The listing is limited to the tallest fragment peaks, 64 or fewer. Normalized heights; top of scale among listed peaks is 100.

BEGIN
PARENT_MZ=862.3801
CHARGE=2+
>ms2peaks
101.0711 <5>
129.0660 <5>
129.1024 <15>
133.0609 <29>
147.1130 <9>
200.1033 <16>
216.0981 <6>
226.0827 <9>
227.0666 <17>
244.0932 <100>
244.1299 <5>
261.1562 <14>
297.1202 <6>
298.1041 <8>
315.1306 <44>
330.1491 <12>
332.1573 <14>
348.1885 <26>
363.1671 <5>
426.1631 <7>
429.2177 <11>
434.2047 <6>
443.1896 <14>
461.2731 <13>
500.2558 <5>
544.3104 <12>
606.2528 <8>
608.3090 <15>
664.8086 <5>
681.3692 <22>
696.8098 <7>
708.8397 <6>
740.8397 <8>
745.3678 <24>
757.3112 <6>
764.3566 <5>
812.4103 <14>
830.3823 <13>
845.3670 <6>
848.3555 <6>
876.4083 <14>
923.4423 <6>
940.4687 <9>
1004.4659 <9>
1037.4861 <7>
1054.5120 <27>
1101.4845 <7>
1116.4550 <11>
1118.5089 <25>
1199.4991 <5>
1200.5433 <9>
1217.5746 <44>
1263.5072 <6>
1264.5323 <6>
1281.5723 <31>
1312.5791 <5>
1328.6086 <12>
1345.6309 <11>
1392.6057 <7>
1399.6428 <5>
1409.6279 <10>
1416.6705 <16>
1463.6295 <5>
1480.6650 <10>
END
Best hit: DQAQYNQMHM(ox)LSNK
Chance of being right: 0.99
Mods: oxidation on M10; Elemental formula: C70H110N22O25S2; Calculated mass: 1722.7454 Da; Precursor error: +0.1 ppm; Matched intensity: 81%; Cleavages seen: 12 of 13
Interpreted peaks: 101.07 imm. Q; 129.10 y1-H2O; 147.11 y1; 200.10 int. QA; 216.10 a2; 226.08 b2-H2O; 227.07 b2-NH3; 244.09 b2; 244.13 y2-NH3; 261.16 y2; 297.12 b3-H2O; 298.10 b3-NH3; 315.13 b3; 348.19 y3; 363.17 int. AQY; 426.16 b4-NH3; 443.19 b4; 461.27 y4; 544.31 y5-CH4SO; 606.25 b5; 608.31 y5; 681.37 y6-CH4SO; 696.81 y11-NH3++; 708.84 y12-CH4SO++; 740.84 y12++; 745.37 y6; 812.41 y7-CH4SO; 830.38 precursor-CH4SO++; 848.36 b7; 876.41 y7; 940.47 y8-CH4SO; 1004.47 y8; 1054.51 y9-CH4SO; 1101.48 y9-NH3; 1116.46 b9; 1118.51 y9; 1199.50 b10-CH4SO; 1217.57 y10-CH4SO; 1281.57 y10; 1312.58 b11-CH4SO; 1345.63 y11-CH4SO; 1392.61 y11-NH3; 1409.63 y11; 1416.67 y12-CH4SO; 1480.67 y12

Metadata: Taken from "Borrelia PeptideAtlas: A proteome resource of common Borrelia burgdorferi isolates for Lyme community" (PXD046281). Biological source: Borreliella burgdorferi. Conditions of this sample: run type: fraction series; strain: B31-5A4; extract: total proteome, high pH reversed-phase fractionation; fraction: fraction 2.